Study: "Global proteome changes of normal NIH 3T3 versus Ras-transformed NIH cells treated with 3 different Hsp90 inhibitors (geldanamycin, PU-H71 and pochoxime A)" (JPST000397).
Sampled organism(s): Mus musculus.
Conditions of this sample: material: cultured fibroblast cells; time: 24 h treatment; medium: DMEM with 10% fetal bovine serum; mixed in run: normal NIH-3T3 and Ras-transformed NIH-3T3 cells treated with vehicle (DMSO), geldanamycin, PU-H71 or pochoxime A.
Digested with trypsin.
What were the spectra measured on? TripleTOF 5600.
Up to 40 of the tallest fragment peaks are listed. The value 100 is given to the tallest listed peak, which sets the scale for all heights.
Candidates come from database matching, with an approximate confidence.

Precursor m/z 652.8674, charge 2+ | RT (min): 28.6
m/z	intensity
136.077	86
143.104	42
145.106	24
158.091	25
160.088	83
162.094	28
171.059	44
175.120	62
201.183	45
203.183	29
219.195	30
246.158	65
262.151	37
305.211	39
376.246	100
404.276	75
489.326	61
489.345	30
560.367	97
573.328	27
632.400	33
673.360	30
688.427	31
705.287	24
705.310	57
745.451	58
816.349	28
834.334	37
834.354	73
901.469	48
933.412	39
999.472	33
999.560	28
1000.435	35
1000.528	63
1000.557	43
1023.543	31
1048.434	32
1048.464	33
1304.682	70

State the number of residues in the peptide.
Its length is 9 residues.

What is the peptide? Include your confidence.
(itraq8)-VLDLQADAR
ID confidence: fairly confident, 90%

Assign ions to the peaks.
- y1-17, 158.09
- y1, 175.12
- y2, 246.16
- whole tag, 305.21
- b1, 404.28
- b3, 632.40
- y6, 673.36
- y8, 901.47

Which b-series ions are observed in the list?
b1 and b3.

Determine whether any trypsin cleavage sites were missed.
The peptide contains none.

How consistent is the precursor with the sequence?
Calculated m/z: 652.8774; error: -15.3 ppm.